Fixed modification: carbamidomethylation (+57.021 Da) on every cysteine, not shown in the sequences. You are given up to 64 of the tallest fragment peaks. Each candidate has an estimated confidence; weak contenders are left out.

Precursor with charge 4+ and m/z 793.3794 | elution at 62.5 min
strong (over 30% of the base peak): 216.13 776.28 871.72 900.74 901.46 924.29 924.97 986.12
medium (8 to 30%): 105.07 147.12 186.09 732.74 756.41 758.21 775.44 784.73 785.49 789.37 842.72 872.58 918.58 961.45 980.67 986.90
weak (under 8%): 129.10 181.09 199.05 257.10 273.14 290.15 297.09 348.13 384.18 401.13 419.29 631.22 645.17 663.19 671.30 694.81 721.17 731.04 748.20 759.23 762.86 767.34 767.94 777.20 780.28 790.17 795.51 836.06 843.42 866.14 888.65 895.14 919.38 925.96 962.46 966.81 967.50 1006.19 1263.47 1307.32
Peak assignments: 900.74 -> y25+++; 924.29 -> y26+++; 871.72 -> y24+++; 986.12 -> y28+++; 216.13 -> b2; 842.72 -> y23+++; 756.41 -> y21+++; 147.12 -> y1; 732.74 -> y20+++; 273.14 -> b3; 129.10 -> y1-H2O; 836.06 -> y15++; 199.05 -> b2-NH3; 384.18 -> b4-NH3; 401.13 -> b4
Shortlist: {"SQGQASSCVALASPRPPSQTRDEEPCAGVK": 0.99}
Modified residues: only the fixed ones | Molecular formula: C128H212N42O48S2 | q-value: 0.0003 | Source protein: PWWP domain-containing DNA repair factor 3A (Pwwp3a, Q6DID5) | Taxon: Mus musculus | Order taken from the database: S1-Q2, C8-V9, L11-R15, P16-V29

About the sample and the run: organism=Mus musculus. Sample details: material: foetal testis; time: embryonic day 16.5; genotype: Spocd1 HA-tagged (Spocd1HA/+); treatment: benzonase; extract: anti-HA immunoprecipitation. Proteins were proteolysed with trypsin. The peptide ions were fragmented by HCD; the mass spectrometer was Orbitrap Fusion Lumos. The fragment scans are low resolution (about ±0.5 m/z).